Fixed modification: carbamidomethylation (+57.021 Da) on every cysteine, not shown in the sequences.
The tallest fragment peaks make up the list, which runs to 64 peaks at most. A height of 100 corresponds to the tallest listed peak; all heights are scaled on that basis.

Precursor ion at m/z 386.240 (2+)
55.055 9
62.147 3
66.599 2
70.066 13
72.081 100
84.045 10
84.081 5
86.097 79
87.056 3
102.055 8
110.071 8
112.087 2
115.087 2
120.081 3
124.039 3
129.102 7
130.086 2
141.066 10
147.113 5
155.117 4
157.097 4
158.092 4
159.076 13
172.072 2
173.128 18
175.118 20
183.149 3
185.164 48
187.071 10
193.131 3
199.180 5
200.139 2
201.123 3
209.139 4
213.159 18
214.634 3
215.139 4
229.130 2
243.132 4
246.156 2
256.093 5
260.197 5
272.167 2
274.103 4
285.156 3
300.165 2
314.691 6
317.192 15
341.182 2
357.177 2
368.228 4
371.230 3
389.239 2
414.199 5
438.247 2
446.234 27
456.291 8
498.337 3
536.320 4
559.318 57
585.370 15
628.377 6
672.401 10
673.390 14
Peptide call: VLIEAAR
Estimated confidence: 0.70
Lower-ranked matches: VLLEAAR (0.30)
Observed mass: 770.465 Da
Peak annotations for the leading candidate: 72.081 [V immonium] | 84.045 [E-H2O immonium] | 86.097 [L/I immonium] | 102.055 [E immonium] | 112.087 [R-NH3 immonium] | 158.092 [y1-NH3] | 175.118 [y1] | 185.164 [a2] | 213.159 [b2] | 215.139 [IE-CO internal] | 229.130 [y2-NH3] | 243.132 [IE internal] | 246.156 [y2] | 300.165 [y3-NH3] | 317.192 [y3] | 446.234 [y4] | 559.318 [y5] | 672.401 [y6]

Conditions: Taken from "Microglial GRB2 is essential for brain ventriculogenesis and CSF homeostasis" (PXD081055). The material is from Mus musculus. Sample details: material: whole brain; genotype: microglia-specific Grb2 knockout (Cx3cr1-Cre Grb2 fl/fl); health: hydrocephalus. Protease: trypsin. For these measurements the instrument was Q Exactive Plus and fragmentation was done by HCD.